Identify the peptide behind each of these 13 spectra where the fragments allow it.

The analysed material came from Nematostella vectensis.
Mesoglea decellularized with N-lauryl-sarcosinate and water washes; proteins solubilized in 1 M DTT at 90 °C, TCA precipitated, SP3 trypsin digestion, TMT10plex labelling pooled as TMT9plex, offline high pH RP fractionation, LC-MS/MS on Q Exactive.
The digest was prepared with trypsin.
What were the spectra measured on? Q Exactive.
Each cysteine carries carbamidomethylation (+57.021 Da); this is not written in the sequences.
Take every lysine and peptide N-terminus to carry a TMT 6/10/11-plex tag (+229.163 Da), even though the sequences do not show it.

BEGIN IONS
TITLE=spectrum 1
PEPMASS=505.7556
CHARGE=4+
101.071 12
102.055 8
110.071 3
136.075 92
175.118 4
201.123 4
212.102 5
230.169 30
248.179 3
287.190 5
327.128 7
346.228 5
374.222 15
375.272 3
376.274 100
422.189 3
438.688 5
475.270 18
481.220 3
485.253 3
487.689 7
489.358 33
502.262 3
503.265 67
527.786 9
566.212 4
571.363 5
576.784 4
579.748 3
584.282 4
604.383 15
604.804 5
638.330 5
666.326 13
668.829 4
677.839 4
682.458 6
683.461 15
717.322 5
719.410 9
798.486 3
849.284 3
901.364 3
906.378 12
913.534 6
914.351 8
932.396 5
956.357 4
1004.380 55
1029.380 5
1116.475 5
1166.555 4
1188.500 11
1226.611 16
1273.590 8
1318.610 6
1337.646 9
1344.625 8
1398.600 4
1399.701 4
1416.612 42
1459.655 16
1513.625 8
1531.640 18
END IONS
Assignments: 376.274 -> y1, 489.358 -> y2, 604.383 -> y3, 719.410 -> y4, 1226.611 -> y9, 677.839 -> y10²⁺, 287.190 -> b1, 374.222 -> b2, 503.265 -> b3, 666.326 -> b4, 1004.380 -> b7, 1188.500 -> b9, 1416.612 -> b11, 1531.640 -> b12, 576.784 -> y8-NH3²⁺, 604.804 -> y9-H2O²⁺, 1337.646 -> y10-NH3, 668.829 -> y10-H2O²⁺, 485.253 -> b3-H2O, 1398.600 -> b11-H2O, 1513.625 -> b12-H2O, 346.228 -> a2, 475.270 -> a3, 638.330 -> a4, 101.071 -> Q immonium, 102.055 -> E immonium, 136.075 -> Y immonium, 230.169 -> cleaved tag
Top candidate: GSEYQGDIAIDDIK with a potassium ion in place of a proton (+37.956 Da); the site is not settled (confidence 90%)
From protein: MAM domain-containing protein (NEMVEDRAFT_v1g110181, A7S9K7)
Location: 146-159
Organism: Nematostella vectensis
Observed mass: 2018.993 Da

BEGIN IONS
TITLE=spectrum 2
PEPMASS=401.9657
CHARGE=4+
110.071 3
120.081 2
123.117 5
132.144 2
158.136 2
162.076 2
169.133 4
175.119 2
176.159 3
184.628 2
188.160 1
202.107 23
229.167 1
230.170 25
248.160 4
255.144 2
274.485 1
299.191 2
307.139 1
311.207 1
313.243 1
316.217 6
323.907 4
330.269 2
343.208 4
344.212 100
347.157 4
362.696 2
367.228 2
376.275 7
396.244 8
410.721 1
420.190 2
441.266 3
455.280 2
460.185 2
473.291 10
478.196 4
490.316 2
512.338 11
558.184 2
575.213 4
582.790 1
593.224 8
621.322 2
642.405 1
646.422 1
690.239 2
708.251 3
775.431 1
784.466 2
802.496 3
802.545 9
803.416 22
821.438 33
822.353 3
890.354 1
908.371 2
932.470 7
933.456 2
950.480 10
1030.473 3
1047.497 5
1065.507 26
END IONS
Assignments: 376.275 -> y1, 490.316 -> y2, 950.480 -> y6, 1065.507 -> y7, 582.790 -> y8²⁺, 344.212 -> b1, 441.266 -> b2, 822.353 -> b5, 473.291 -> y2-NH3, 932.470 -> y6-H2O, 933.456 -> y6-NH3, 1047.497 -> y7-H2O, 316.217 -> a1, 512.338 -> a3, 230.170 -> cleaved tag
Top candidate: NPVDEPPVNK with a calcium ion in place of two protons (+37.947 Da); the site is not settled (confidence 90%)
From protein: Calponin-homology (CH) domain-containing protein (NEMVEDRAFT_v1g239614, A7RNL3)
Location: 1971-1980
Organism: Nematostella vectensis
Observed mass: 1603.834 Da

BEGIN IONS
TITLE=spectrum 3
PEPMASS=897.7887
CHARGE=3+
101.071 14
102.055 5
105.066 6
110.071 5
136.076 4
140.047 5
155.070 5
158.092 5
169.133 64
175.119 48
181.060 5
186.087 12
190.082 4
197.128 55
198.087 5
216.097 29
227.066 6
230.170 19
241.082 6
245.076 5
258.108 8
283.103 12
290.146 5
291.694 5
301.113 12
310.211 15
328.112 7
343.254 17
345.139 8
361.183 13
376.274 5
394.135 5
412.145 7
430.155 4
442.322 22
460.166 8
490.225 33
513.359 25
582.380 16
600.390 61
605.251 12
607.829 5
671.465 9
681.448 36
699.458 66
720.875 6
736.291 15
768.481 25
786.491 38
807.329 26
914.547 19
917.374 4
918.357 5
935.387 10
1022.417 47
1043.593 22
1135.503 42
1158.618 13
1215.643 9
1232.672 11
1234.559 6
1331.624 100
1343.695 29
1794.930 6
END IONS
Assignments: 175.119 -> y1, 290.146 -> y2, 361.183 -> y3, 490.225 -> y4, 605.251 -> y5, 736.291 -> y6, 807.329 -> y7, 935.387 -> y8, 1022.417 -> y9, 1135.503 -> y10, 343.254 -> b1, 442.322 -> b2, 513.359 -> b3, 600.390 -> b4, 699.458 -> b5, 786.491 -> b6, 914.547 -> b7, 1043.593 -> b8, 1158.618 -> b9, 1215.643 -> b10, 1343.695 -> b11, 158.092 -> y1-NH3, 917.374 -> y8-H2O, 918.357 -> y8-NH3, 582.380 -> b4-H2O, 681.448 -> b5-H2O, 768.481 -> b6-H2O, 671.465 -> a5, 186.087 -> internal GQ, 198.087 -> internal SQ-H2O, 216.097 -> internal SQ, 227.066 -> internal ED-H2O, 245.076 -> internal ED, 258.108 -> internal QE, 301.113 -> internal DGQ, 345.139 -> internal SQE, 430.155 -> internal QEDG, 460.166 -> internal SQED, 101.071 -> Q immonium, 102.055 -> E immonium, 230.170 -> cleaved tag
Top candidate: LVASVSQEDGQP(ox)VLSQAMDEADR via the M+1 peak (confidence 90%)
PTMs: oxidation on P12
From protein: VWFA domain-containing protein (NEMVEDRAFT_v1g207953, A7S7E3)
Location: 2280-2302
Organism: Nematostella vectensis
Observed mass: 2690.344 Da (M+1 peak)

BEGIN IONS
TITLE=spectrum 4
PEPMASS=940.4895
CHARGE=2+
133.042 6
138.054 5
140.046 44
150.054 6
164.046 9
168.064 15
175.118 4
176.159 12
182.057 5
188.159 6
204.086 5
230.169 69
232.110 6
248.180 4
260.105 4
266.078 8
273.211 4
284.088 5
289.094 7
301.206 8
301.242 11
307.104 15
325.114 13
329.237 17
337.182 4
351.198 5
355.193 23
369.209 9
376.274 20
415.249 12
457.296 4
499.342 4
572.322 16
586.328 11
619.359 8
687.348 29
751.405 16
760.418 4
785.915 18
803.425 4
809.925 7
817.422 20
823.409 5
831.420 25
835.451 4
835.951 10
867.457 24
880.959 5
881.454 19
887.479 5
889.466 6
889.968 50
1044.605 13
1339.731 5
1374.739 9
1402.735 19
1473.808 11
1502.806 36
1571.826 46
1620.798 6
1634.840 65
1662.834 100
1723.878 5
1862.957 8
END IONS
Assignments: no ion series assigned
Top candidate: no peptide assigned
Observed mass: 1878.964 Da

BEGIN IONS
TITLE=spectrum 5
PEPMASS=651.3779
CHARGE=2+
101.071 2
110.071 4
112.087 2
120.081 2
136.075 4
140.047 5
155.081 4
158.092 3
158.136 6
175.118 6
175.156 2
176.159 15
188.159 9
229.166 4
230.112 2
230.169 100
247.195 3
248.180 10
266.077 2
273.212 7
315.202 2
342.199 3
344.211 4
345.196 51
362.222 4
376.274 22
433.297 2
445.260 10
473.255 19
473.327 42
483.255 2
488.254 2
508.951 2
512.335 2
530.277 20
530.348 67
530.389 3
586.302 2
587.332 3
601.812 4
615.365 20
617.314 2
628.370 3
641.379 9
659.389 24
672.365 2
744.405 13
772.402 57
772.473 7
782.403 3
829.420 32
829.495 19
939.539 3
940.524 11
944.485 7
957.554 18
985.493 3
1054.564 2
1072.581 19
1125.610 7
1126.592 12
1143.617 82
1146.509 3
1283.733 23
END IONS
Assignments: 376.274 -> y1, 473.327 -> y2, 530.348 -> y3, 659.389 -> y4, 772.473 -> y5, 829.495 -> y6, 957.554 -> y7, 345.196 -> b1, 473.255 -> b2, 530.277 -> b3, 772.402 -> b5, 829.420 -> b6, 512.335 -> y3-H2O, 641.379 -> y4-H2O, 939.539 -> y7-H2O, 940.524 -> y7-NH3, 445.260 -> a2, 744.405 -> a5, 155.081 -> internal GP, 101.071 -> Q immonium, 230.169 -> cleaved tag
Top candidate: DQGLEGPK (confidence 99%)
PTMs: only the fixed ones
From protein: Uncharacterized protein (NEMVEDRAFT_v1g222512, A7T5A0)
Location: 157-164
Organism: Nematostella vectensis
Observed mass: 1300.741 Da
Specificity: one end was not made by the enzyme

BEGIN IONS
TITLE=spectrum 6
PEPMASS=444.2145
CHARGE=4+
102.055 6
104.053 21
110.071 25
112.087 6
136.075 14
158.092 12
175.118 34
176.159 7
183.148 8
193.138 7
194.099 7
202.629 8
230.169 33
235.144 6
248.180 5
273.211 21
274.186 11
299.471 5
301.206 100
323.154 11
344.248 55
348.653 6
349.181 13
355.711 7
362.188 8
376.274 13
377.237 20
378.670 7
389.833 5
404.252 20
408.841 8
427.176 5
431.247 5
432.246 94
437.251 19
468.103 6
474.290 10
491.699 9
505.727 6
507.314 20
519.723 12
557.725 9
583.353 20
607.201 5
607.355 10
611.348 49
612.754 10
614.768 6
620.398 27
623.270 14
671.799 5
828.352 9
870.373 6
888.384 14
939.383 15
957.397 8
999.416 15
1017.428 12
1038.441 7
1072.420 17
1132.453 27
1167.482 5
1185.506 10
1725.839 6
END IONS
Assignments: 175.118 -> y1, 274.186 -> y2, 437.251 -> y3, 607.355 -> y5, 888.384 -> y7, 1017.428 -> y8, 1132.453 -> y9, 623.270 -> y10²⁺, 671.799 -> y11²⁺, 301.206 -> b1, 432.246 -> b2, 1167.482 -> b8, 158.092 -> y1-NH3, 378.670 -> y6-H2O²⁺, 870.373 -> y7-H2O, 999.416 -> y8-H2O, 557.725 -> y9-H2O²⁺, 273.211 -> a1, 404.252 -> a2, 468.103 -> internal ENE(ca)G, 102.055 -> E immonium, 104.053 -> M immonium, 112.087 -> R-NH3 immonium, 136.075 -> Y immonium, 230.169 -> cleaved tag
Top candidate: AMPLDENEGIYVR plus a calcium ion in place of two protons (+37.947 Da), site not determined (confidence 90%)
Observed mass: 1772.829 Da

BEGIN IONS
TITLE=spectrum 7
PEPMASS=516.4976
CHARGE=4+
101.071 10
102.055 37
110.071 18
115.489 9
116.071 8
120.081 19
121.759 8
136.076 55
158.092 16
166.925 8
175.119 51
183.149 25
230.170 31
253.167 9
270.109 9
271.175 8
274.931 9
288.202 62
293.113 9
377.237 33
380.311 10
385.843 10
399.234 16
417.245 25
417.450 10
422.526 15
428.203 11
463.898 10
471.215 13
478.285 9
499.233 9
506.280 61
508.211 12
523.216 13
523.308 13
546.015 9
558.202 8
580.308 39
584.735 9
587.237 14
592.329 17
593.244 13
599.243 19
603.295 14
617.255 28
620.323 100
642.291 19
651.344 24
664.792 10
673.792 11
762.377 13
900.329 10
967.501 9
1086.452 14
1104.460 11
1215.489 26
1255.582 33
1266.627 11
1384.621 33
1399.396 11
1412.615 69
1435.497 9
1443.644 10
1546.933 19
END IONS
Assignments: 175.119 -> y1, 288.202 -> y2, 417.245 -> y3, 580.308 -> y4, 651.344 -> y5, 617.255 -> y10²⁺, 1443.644 -> y12, 377.237 -> b1, 506.280 -> b2, 620.323 -> b3, 1412.615 -> b10, 158.092 -> y1-NH3, 271.175 -> y2-NH3, 399.234 -> y3-H2O, 762.377 -> y6-H2O, 1215.489 -> y10-H2O, 664.792 -> y11-H2O²⁺, 603.295 -> b3-NH3, 478.285 -> a2, 592.329 -> a3, 293.113 -> internal YE, 101.071 -> Q immonium, 102.055 -> E immonium, 120.081 -> F immonium, 136.076 -> Y immonium, 230.170 -> cleaved tag
Top candidate: FENPLEASQEAYELR, carrying a potassium ion in place of a proton (+37.956 Da) at an undetermined site (confidence 90%)
Observed mass: 2061.961 Da

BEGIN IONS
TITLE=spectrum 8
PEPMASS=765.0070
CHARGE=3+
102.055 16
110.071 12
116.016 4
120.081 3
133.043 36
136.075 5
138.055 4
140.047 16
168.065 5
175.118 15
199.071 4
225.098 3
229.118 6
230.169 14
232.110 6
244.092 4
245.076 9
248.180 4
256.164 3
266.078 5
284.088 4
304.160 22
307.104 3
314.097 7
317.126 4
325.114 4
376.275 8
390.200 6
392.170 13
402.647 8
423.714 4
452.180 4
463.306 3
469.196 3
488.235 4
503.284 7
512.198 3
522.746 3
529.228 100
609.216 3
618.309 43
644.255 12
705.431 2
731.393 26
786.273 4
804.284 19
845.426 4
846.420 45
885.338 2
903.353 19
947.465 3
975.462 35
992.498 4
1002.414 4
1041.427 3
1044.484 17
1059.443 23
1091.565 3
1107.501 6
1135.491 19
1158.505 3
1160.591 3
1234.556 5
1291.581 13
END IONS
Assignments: 175.118 -> y1, 392.170 -> y3, 529.228 -> y4, 644.255 -> y5, 804.284 -> y6, 402.647 -> y6²⁺, 903.353 -> y7, 452.180 -> y7²⁺, 1002.414 -> y8, 1059.443 -> y9, 1158.505 -> y10, 390.200 -> b1, 503.284 -> b2, 618.309 -> b3, 731.393 -> b4, 846.420 -> b5, 975.462 -> b6, 1135.491 -> b7, 1234.556 -> b8, 1291.581 -> b9, 512.198 -> y4-NH3, 947.465 -> a6, 1107.501 -> a7, 229.118 -> internal LD, 245.076 -> internal DE, 256.164 -> internal VGV, 317.126 -> internal CVG, 102.055 -> E immonium, 110.071 -> H immonium, 133.043 -> C(cam) immonium, 230.169 -> cleaved tag
Top candidate: CLDIDECVGVVCN(deam)HGCR (confidence 99%)
PTMs: deamidation on N13
From protein: EGF-like domain-containing protein (NEMVEDRAFT_v1g216821, A7SSL3)
Location: 331-347
Organism: Nematostella vectensis
Observed mass: 2291.999 Da

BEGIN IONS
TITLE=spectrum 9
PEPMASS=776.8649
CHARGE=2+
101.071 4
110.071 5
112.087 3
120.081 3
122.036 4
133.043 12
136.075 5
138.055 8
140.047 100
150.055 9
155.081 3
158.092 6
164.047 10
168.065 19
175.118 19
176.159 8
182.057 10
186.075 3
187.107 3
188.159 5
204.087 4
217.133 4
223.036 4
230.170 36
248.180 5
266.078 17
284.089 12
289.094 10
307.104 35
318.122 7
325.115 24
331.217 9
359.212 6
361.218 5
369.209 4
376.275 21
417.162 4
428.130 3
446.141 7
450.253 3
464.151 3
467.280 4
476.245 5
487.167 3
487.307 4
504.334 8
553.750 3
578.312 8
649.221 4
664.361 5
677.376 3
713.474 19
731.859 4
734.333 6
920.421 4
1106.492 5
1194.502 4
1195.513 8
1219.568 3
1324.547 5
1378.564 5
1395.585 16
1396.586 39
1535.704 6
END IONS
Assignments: 175.118 -> y1, 1194.502 -> y9, 359.212 -> b1, 734.333 -> b4, 158.092 -> y1-NH3, 318.122 -> y2-NH3, 331.217 -> a1, 101.071 -> Q immonium, 112.087 -> R-NH3 immonium, 133.043 -> C(cam) immonium, 230.170 -> cleaved tag
Top candidate: ECNTWQGLCR (confidence 65%); or none of these (confidence 35%)
Observed mass: 1551.715 Da

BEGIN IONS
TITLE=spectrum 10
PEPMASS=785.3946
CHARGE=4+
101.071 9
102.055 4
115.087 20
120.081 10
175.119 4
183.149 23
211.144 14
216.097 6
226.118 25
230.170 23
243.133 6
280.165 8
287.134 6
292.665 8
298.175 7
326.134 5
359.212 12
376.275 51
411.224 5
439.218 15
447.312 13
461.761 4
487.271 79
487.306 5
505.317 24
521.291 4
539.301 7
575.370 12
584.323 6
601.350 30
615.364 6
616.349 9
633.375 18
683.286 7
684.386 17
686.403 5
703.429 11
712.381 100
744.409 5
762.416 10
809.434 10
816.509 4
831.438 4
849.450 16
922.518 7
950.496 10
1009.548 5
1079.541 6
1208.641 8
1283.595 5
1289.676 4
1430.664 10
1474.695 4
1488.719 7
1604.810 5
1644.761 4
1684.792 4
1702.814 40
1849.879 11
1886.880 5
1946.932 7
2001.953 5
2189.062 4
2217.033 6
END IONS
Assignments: 376.275 -> y1, 505.317 -> y2, 633.375 -> y3, 762.416 -> y4, 849.450 -> y5, 950.496 -> y6, 1079.541 -> y7, 1289.676 -> y9, 2001.953 -> y15, 2217.033 -> y17, 359.212 -> b1, 487.271 -> b2, 584.323 -> b3, 712.381 -> b4, 809.434 -> b5, 922.518 -> b6, 1009.548 -> b7, 1208.641 -> b9, 1488.719 -> b11, 1702.814 -> b13, 1849.879 -> b14, 1946.932 -> b15, 2189.062 -> b17, 487.306 -> y2-H2O, 615.364 -> y3-H2O, 616.349 -> y3-NH3, 744.409 -> y4-H2O, 831.438 -> y5-H2O, 1684.792 -> b13-H2O, 684.386 -> a4, 183.149 -> internal PL-CO, 211.144 -> internal PL, 216.097 -> internal SQ, 226.118 -> internal QP, 243.133 -> internal LE, 280.165 -> internal PLS-H2O, 287.134 -> internal SQA, 298.175 -> internal PLS, 101.071 -> Q immonium, 102.055 -> E immonium, 120.081 -> F immonium, 230.170 -> cleaved tag
Top candidate: EQPQPLSQAIEVDFPLETSEQEK with a calcium ion in place of two protons (+37.947 Da) (unlocalised) (confidence 90%)
Observed mass: 3137.549 Da

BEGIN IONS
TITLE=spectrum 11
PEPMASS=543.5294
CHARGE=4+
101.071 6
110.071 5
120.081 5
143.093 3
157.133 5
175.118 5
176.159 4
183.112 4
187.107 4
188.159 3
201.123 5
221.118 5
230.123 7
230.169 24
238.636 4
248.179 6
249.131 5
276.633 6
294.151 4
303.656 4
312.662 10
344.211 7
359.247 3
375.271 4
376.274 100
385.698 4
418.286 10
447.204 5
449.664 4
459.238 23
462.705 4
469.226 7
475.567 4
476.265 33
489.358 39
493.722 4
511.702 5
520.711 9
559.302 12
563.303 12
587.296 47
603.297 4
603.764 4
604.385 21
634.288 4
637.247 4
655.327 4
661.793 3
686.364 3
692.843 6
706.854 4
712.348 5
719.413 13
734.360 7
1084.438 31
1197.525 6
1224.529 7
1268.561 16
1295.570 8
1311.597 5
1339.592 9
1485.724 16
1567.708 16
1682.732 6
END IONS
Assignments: 376.274 -> y1, 489.358 -> y2, 604.385 -> y3, 719.413 -> y4, 692.843 -> y11²⁺, 1485.724 -> y12, 459.238 -> b2, 587.296 -> b3, 686.364 -> b4, 1084.438 -> b8, 1197.525 -> b9, 1268.561 -> b10, 1339.592 -> b11, 1567.708 -> b13, 1682.732 -> b14, 359.247 -> y1-NH3, 655.327 -> y10-H2O²⁺, 734.360 -> y12-H2O²⁺, 559.302 -> a3, 1311.597 -> a11, 183.112 -> internal VT-H2O, 201.123 -> internal VT, 101.071 -> Q immonium, 230.169 -> cleaved tag
Top candidate: DNQVTGSDLAAIDDIK, carrying a potassium ion in place of a proton (+37.956 Da) at an undetermined site (confidence 90%)
Observed mass: 2170.088 Da

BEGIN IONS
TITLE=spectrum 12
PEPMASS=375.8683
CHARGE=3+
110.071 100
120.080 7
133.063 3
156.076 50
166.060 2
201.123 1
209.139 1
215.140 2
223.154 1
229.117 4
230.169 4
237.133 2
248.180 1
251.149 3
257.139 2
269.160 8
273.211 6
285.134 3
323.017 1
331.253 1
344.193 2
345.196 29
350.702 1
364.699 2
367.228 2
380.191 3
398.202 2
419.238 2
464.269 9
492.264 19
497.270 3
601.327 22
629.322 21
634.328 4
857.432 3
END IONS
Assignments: 156.076 -> y1, 269.160 -> y2, 398.202 -> y3, 497.270 -> y4, 634.328 -> y5, 345.196 -> b1, 492.264 -> b2, 629.322 -> b3, 364.699 -> b4²⁺, 857.432 -> b5, 251.149 -> y2-H2O, 380.191 -> y3-H2O, 464.269 -> a2, 601.327 -> a3, 201.123 -> internal VE-CO, 209.139 -> internal HV-CO, 229.117 -> internal VE, 237.133 -> internal HV, 257.139 -> internal FH-CO, 285.134 -> internal FH, 110.071 -> H immonium, 120.080 -> F immonium, 230.169 -> cleaved tag
Top candidate: DFHVELH (confidence 99%)
PTMs: only the fixed ones
Observed mass: 1124.583 Da
Specificity: one end was not made by the enzyme

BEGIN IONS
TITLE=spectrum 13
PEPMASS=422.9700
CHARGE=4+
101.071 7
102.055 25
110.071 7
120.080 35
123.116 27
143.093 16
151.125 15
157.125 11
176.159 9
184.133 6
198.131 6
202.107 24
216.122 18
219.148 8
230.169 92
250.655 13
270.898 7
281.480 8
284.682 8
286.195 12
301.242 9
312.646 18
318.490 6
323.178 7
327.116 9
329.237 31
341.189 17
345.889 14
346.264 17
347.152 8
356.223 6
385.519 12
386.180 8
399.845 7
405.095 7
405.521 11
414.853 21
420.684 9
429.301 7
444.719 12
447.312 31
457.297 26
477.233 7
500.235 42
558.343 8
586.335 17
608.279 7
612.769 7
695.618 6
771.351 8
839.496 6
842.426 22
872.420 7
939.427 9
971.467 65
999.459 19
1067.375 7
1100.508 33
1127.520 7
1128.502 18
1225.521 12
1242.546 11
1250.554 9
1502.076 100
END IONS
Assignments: 447.312 -> y2, 329.237 -> b1, 457.297 -> b2, 771.351 -> b4, 999.459 -> b6, 1128.502 -> b7, 1242.546 -> b8, 1225.521 -> b8-NH3, 301.242 -> a1, 429.301 -> a2, 971.467 -> a6, 1100.508 -> a7, 101.071 -> Q immonium, 102.055 -> E immonium, 120.080 -> F immonium, 230.169 -> cleaved tag
Top candidate: VQEFVEENAK, carrying a calcium ion in place of two protons (+37.947 Da) at an undetermined site (confidence 90%)
From protein: phosphoenolpyruvate carboxykinase (GTP) (NEMVEDRAFT_v1g166166, A7S416)
Location: 18-27
Organism: Nematostella vectensis
Observed mass: 1687.851 Da